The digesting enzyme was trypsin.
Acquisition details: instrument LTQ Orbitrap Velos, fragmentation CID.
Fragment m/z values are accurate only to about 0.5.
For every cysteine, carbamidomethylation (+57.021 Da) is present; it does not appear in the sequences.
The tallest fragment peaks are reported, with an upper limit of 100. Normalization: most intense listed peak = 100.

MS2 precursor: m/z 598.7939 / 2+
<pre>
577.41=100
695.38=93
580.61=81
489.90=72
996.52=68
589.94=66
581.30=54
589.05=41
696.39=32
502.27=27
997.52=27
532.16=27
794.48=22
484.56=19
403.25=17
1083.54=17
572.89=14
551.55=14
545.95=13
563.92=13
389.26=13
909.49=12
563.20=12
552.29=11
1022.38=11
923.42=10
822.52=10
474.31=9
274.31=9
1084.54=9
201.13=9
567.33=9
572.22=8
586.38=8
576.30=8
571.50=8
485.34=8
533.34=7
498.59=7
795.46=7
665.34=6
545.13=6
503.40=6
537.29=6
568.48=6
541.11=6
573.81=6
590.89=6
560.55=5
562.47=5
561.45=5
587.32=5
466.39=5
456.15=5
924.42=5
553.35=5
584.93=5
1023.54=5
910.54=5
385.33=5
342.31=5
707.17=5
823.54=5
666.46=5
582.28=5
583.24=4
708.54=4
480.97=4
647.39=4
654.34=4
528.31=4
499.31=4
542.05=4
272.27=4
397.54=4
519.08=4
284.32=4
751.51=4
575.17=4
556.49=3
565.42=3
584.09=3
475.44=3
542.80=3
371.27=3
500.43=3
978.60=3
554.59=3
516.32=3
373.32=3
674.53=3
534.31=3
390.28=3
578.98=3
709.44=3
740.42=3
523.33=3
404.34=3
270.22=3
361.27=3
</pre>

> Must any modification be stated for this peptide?
No modification to report.

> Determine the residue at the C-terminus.
It is arginine (R).

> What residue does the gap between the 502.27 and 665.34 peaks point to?
Gap: 163.07 | Match: tyrosine (Y) | Residue mass: 163.06

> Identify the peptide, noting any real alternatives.
ISSDVYEEVR (99%)

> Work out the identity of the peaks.
695.38 y5 | 489.90 y8-H2O^2 | 996.52 y8 | 589.94 precursor-H2O^2 | 696.39 y5 M+1 | 502.27 b5 | 997.52 y8 M+1 | 794.48 y6 | 403.25 b4 or y3 | 1083.54 y9 | 909.49 y7 | 1022.38 b9 | 923.42 b8 | 474.31 a5 | 274.31 y2 | 1084.54 y9 M+1 | 201.13 b2 | 795.46 y6 M+1 | 665.34 b6 | 503.40 b5 M+1 | 924.42 b8 M+1 | 1023.54 b9 M+1 | 910.54 y7 M+1 | 647.39 b6-H2O | 270.22 b3-H2O

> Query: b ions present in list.
b2, b5, b6, b8 and b9.

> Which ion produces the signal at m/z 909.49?
m/z 909.49 represents y7, namely the last 7 residues (DVYEEVR), charge 1+.